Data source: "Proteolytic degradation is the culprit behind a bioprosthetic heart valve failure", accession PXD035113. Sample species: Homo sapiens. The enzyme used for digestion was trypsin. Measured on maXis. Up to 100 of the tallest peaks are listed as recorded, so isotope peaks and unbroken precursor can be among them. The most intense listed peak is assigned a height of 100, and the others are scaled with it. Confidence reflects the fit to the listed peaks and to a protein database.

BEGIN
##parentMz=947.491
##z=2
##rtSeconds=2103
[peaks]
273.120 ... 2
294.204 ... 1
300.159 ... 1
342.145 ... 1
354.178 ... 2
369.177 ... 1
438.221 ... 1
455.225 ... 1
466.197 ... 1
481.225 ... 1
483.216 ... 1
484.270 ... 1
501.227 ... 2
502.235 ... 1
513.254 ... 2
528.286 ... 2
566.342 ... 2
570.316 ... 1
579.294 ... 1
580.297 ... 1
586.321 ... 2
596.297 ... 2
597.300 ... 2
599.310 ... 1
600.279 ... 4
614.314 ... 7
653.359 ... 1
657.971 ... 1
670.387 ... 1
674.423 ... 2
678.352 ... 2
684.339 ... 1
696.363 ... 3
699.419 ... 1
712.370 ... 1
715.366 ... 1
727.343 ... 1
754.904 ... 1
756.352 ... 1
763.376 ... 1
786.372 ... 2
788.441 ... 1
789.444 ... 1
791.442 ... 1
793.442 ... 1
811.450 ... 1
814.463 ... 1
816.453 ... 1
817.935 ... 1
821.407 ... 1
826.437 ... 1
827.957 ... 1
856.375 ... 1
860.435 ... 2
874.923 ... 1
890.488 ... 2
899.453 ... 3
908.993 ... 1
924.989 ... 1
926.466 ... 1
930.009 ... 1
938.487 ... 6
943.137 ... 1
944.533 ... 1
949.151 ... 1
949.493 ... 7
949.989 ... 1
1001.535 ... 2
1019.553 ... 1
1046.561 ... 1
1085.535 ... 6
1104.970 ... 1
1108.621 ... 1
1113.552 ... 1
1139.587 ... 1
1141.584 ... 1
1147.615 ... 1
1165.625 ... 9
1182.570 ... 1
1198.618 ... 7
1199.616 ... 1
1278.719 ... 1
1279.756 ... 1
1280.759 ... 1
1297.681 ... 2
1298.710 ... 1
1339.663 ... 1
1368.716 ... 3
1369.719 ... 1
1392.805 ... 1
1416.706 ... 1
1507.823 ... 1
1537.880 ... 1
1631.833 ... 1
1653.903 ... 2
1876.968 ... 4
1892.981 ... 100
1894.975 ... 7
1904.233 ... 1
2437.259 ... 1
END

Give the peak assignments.
y4 (513.25), y5 (600.28), y6 (786.37), y7 (899.45), y8 (1085.54), y9 (1198.62), y10 (1297.68), y11 (1368.72), b5 (455.23), b8 (696.36), b11 (1108.62), b16++ (860.44), b7-H2O (579.29), b8-H2O (678.35), b9-H2O (791.44), precursor-H2O++ (938.49), b7-H2O 13C (580.30), y9 13C (1199.62), y11 13C (1369.72)

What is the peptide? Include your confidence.
VGSPNAAVLWLWSSHNR
Confidence in the match: confident
Probably mixed in: SNALDIIFQTDLTGQKK [z=2] - b3 (273.12), b6 (614.31), y6 (674.42), y7 (789.44), y10 (1165.63)